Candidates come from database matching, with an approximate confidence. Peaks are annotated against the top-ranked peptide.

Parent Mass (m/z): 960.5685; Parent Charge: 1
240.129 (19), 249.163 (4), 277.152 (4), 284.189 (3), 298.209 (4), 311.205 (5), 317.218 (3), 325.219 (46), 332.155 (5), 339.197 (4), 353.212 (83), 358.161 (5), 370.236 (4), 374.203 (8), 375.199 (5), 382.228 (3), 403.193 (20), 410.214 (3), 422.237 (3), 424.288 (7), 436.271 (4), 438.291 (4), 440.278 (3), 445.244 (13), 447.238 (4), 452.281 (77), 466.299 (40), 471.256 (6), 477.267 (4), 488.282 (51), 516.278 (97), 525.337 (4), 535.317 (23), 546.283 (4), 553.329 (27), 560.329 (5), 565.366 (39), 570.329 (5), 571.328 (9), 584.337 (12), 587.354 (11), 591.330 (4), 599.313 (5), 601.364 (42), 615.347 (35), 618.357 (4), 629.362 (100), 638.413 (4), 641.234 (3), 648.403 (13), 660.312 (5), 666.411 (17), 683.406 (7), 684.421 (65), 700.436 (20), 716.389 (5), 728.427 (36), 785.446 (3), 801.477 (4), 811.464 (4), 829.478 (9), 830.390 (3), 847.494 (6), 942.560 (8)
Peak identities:
684.421: y7
847.494: y8
277.152: b2
374.203: b3
445.244: b4
516.278: b5
629.362: b6
728.427: b7
829.478: b8
666.411: y7-H2O
811.464: b8-H2O
249.163: a2
488.282: a5
601.364: a6
700.436: a7
801.477: a8
942.560: parent-H2O
240.129: internal PAA
332.155: internal YPA
353.212: internal PAAI
403.193: internal YPAA
452.281: internal PAAIV
553.329: internal PAAIVT
Best candidate: LYPAAIVTI - 99%
Modified residues: none | Formula: C47H77N9O12 | Monoisotopic mass: 959.5692 Da | Precursor mass error: -8.3 ppm | Share of listed intensity explained: 66% | Bonds covered: 8 of 8 | From protein: Rab3 GTPase-activating protein non-catalytic subunit (RAB3GAP2, Q9H2M9) | Position in protein: 211-219 | Order not shown by the fragments: none

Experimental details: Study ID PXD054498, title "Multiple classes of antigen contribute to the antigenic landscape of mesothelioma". The origin of the sample is Homo sapiens. Pleural effusion cells lysed; HLA class I complexes immunoprecipitated with W6/32 on Protein A resin, eluted with 10% acetic acid, filtered through a 5 kDa cutoff; Evosep One Whisper 20 SPD, timsTOF Pro 2 DDA with iRT peptides. The sample: material: pleural effusion cells; clinical group: epithelioid malignant pleural mesothelioma; extract: HLA class I peptides (W6/32 immunoprecipitation). No protease step here; the peptides were measured undigested. Which instrument? Bruker Daltonics timsTOF series.